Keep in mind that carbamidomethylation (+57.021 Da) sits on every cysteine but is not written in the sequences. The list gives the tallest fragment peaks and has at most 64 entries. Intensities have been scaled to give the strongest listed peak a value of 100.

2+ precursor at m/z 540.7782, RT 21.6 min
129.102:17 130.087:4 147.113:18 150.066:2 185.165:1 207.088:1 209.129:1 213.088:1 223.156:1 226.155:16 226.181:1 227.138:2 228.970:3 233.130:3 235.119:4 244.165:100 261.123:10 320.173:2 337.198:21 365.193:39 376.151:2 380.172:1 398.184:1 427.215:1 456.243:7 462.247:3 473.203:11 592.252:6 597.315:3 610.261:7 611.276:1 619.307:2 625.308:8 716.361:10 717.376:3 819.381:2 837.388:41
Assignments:
147.113	y1 +K
244.165	y2 +P
456.243	y4 +PD
619.307	y5 +Y
716.361	y6 +P
427.215	y7++ +H
365.193	b4
462.247	b5 +P
625.308	b6 +Y
837.388	b8 +PD
129.102	y1-H2O
130.087	y1-NH3
226.155	y2-H2O
227.138	y2-NH3
819.381	b8-H2O
337.198	a4
597.315	a6
213.088	int(PD)
233.130	int(PY-CO)
235.119	int(HP)
261.123	int(PY)
376.151	int(YPD)
398.184	int(HPY)
473.203	int(PYPD)
Top candidate: GGIHPYPDPK 0.99
Modifications: none | Precursor mass error: +1.7 ppm | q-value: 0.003 | Measured neutral mass: 1079.542 Da

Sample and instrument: The proteins underwent trypsin digestion. The instrument was Orbitrap Exploris 480, and the fragmentation method was HCD.